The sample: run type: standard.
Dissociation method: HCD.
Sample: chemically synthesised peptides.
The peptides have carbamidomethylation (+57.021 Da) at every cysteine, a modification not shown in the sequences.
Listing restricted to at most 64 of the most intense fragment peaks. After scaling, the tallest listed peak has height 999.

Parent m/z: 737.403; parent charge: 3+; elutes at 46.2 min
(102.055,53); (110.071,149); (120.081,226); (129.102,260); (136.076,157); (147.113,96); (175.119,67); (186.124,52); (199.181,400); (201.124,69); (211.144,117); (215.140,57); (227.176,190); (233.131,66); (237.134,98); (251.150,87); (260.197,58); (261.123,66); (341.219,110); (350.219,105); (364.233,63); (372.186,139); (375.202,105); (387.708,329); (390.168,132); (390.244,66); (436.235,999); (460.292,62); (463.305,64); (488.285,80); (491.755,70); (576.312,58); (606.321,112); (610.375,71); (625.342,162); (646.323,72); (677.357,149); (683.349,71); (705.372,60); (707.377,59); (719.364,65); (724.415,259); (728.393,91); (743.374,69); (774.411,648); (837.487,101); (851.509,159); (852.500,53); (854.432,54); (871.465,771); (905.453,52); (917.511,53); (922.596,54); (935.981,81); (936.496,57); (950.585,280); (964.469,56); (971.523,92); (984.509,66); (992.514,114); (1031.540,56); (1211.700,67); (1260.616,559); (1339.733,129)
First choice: LLNFILHVPYEPPASERSK
Confidence: confident
Competing matches: none found
PTMs: none
Theoretical neutral mass: 2209.1895 Da
Bond coverage: 11 of 18
Residues whose order the peaks leave open: I5-H7, P9-E11, S15-E16, R17-S18
Peaks accounted for: 147.113: y1 | 390.244: y3 | 606.321: y5 | 677.357: y6 | 774.411: y7 | 387.708: y7++ | 871.465: y8 | 436.235: y8++ | 1260.616: y11 | 992.514: y17++ | 227.176: b2 | 341.219: b3 | 488.285: b4 | 851.509: b7 | 950.585: b8 | 1339.733: b11 | 129.102: y1-H2O | 854.432: y8-NH3 | 491.755: y9-H2O++ | 199.181: a2 | 460.292: a4 | 237.134: internal-HV | 251.150: internal-LH | 261.123: internal-PY | 350.219: internal-LHV | 364.233: internal-ILH | 375.202: internal-LNF | 390.168: internal-PYE | 463.305: internal-ILHV | 102.055: imm. E | 110.071: imm. H | 120.081: imm. F | 136.076: imm. Y